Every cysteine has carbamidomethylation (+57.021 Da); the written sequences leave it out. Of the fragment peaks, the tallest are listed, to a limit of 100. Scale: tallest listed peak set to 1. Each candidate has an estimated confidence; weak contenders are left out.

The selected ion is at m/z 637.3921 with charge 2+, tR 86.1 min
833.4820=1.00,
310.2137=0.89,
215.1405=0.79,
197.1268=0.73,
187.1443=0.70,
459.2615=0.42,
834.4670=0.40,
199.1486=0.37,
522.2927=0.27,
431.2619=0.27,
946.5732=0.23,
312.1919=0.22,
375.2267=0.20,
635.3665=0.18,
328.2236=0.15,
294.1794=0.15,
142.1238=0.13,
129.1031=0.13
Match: ITILPTLFVEK, 0.99
Elemental formula: C62H104N12O16
Calculated mass: 1272.7693 Da
Matched intensity: 82%
From protein: Anaerobic ribonucleoside-triphosphate reductase (nrdD, A0A0H2UN67)
Species: Streptococcus pneumoniae
Observed mass: 1272.770 Da
Order not shown by the fragments: I1-T2, P5-T6, V9-K11
Peak annotations:
ion	m/z
y1-H2O+	129.1031
a2+	187.1443
b2-H2O+	197.1268
b2+	215.1405
b3-H2O+	310.2137
int. LPT	312.1919
b3+	328.2236
y3+	375.2267
int. PTLF	459.2615
y4+	522.2927
y5+	635.3665
y7+	833.4820
y8+	946.5732

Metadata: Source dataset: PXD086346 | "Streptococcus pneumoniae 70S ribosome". The sample is from Streptococcus pneumoniae TIGR4. The study checks for ribosomal protein bL27 and its N-terminal processing in purified 70S ribosomes of Streptococcus pneumoniae. Ribosomes from wild-type TIGR4 are compared with those from a TIGR4 mutant lacking the Prp protease, one run each. Sample conditions: strain: TIGR4; material: purified 70S ribosome; extract: in-gel trypsin digest, three gel slices. Proteolysis: trypsin. Data were collected on Q Exactive HF.